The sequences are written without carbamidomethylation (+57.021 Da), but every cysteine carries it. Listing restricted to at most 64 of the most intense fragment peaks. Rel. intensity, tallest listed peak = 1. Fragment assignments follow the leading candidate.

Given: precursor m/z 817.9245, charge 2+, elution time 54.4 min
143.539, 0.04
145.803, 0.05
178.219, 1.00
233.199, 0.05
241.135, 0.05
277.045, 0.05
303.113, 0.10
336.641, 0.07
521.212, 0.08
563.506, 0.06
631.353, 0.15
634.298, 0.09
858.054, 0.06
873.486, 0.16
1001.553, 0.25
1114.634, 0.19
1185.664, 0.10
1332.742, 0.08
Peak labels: 631.353 -> y6, 873.486 -> y7 +K(gg), 1001.553 -> y8 +Q, 1114.634 -> y9 +I, 1185.664 -> y10 +A, 1332.742 -> y11 +F, 303.113 -> b3 +AAC, 521.212 -> b5 +FA, 634.298 -> b6 +I
Best match: AACFAIQK(gg)GLQASR (prob. 90%)
Mods: a diglycine remnant of ubiquitin on K8
Precursor mass error: -0.9 ppm
Bond coverage: 6 of 13
From protein: Serine palmitoyltransferase 1 (SPTLC1, O15269)
Species: Homo sapiens
Order not shown by the fragments: A1-C3, G9-R14

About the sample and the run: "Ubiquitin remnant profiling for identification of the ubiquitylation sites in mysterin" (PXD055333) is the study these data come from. Sample from Homo sapiens. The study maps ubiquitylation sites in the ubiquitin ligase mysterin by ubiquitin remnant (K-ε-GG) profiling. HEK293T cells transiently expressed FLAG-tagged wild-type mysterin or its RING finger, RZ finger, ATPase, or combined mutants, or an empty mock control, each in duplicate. Experimental condition: strain: HEK293T; material: cells; genotype: mysterin RZ finger mutant (H4509A) overexpression; extract: K-ε-GG ubiquitin remnant peptide enrichment. Digestion protease: trypsin. Recorded with HCD fragmentation (instrument: Orbitrap Fusion Lumos).